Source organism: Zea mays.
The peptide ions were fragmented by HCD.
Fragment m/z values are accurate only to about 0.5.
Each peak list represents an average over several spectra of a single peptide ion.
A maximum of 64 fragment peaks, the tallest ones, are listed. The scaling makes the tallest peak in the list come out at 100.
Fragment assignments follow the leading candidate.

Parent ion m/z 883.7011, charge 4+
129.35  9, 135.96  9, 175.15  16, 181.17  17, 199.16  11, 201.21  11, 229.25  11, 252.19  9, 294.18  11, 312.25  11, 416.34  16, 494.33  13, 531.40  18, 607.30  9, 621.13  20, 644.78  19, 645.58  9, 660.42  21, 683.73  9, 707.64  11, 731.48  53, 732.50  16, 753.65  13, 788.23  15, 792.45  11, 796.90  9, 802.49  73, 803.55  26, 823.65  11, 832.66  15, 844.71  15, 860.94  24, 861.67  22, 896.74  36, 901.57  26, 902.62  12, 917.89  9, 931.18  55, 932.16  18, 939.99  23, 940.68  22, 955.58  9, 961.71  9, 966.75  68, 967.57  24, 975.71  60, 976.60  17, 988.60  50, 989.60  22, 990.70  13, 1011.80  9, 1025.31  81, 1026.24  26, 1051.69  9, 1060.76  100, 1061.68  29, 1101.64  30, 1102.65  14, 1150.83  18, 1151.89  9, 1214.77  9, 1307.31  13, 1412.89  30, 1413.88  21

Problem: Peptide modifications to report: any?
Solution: None.

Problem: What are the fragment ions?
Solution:
175.15: y1+
416.34: y3+
494.33: b5+
531.40: y4+
607.30: b6+
660.42: y5+
731.48: y6+
732.50: y6+ M+1
753.65: b14++
796.90: b15++
802.49: y7+
803.55: y7+ M+1
832.66: b16++
860.94: b17++
896.74: b18++
901.57: y8+
902.62: y8+ M+1
931.18: b19-H2O++
939.99: b19++
966.75: b20-H2O++
975.71: b20++
988.60: y9+
1025.31: b21++
1051.69: b22-H2O++
1060.76: b22++
1101.64: y10+
1102.65: y10+ M+1
1150.83: b24-H2O++
1214.77: y11+
1307.31: b27-H2O++
1412.89: y13+
1413.88: y13+ M+1

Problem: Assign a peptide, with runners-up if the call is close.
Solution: DAVAHLERPWDAGSSAGASAVAPTLLSVAAEDQLR (prob. 0.99)

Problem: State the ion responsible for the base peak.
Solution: Assignment for m/z 1060.76: b22++, i.e. the first 22 residues (DAVAHLERPWDAGSSAGASAVA), charge 2+.